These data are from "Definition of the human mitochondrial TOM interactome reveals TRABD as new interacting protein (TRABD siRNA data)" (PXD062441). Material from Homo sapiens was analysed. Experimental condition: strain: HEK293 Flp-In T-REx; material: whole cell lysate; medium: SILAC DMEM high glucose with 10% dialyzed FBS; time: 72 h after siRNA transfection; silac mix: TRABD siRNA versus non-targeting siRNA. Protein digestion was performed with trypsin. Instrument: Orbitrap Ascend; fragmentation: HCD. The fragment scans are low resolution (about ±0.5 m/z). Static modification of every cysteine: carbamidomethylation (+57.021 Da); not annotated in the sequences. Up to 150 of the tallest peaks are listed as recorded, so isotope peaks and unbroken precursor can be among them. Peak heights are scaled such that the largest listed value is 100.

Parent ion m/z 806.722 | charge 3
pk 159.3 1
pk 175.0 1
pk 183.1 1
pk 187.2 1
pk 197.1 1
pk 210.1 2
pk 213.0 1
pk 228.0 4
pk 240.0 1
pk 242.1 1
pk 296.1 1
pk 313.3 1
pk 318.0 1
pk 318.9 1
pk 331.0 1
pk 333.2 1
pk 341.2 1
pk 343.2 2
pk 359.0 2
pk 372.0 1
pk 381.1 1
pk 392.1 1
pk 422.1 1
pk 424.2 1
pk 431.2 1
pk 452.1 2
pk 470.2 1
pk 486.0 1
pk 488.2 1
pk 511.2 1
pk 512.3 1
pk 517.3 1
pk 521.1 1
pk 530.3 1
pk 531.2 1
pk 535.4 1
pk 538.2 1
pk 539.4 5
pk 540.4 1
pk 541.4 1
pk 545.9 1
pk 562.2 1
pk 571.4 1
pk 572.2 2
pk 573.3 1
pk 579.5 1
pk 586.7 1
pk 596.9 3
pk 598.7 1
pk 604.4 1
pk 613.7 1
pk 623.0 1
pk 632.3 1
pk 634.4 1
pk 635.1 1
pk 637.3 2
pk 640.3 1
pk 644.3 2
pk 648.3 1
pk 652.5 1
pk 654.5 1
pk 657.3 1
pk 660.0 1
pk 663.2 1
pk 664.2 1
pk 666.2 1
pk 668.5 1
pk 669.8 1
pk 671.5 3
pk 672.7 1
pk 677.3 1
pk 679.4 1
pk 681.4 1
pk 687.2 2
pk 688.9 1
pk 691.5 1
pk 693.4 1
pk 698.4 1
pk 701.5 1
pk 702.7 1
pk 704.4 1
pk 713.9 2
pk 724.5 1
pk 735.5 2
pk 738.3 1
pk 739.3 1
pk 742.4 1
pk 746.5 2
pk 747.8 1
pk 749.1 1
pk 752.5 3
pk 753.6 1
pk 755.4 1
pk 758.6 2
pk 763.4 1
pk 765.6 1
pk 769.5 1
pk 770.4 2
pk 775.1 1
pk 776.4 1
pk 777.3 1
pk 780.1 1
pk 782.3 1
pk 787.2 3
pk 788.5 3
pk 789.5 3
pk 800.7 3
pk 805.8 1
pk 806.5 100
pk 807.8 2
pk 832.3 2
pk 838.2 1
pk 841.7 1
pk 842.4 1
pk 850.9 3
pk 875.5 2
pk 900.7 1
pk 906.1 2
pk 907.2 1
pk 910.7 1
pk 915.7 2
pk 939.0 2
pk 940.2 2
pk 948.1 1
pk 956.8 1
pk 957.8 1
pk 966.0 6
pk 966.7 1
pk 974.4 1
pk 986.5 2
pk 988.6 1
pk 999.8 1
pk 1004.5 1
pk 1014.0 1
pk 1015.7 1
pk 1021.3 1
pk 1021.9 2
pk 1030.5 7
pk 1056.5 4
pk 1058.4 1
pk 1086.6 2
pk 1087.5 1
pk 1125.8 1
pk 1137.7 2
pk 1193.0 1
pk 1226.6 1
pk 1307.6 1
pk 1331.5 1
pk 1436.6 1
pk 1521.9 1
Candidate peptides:
- GSTIETEQK(+8.01)EDK(+8.01)GEDSEPVTSK(+8.01) (confidence 99%)
Formula: C79[13C]18H160N20[15N]6O44 | Explained intensity: 19% | Backbone bonds with an ion: 16 of 21 | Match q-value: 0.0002 | Source protein: Protein enabled homolog (ENAH, Q8N8S7) | Protein's organism: Homo sapiens | Neutral mass: 2417.144 Da | Order taken from the database: G1-S2, T3-I4, G13-E14, P18-V19, S21-K22
Assignments: y18++ 1030.5; y17++ 966.0; y5 539.4; y10 1056.5; prec-H2O+++ 800.7; y15++ 850.9; y11++ 596.9; y14++ 787.2; y16++ 915.7; b4 359.0; y17+++ 644.3; b15++ 832.3; y3 343.2; y20++ 1137.7; b11++ 613.7; y7 755.4; y13 1436.6; b4-H2O 341.2; y12++ 654.5; y12 1307.6; y2 242.1; b5-H2O 470.2; y5 iso1 540.4; b11 1226.6; y6 668.5; b5 488.2; b14++ 775.1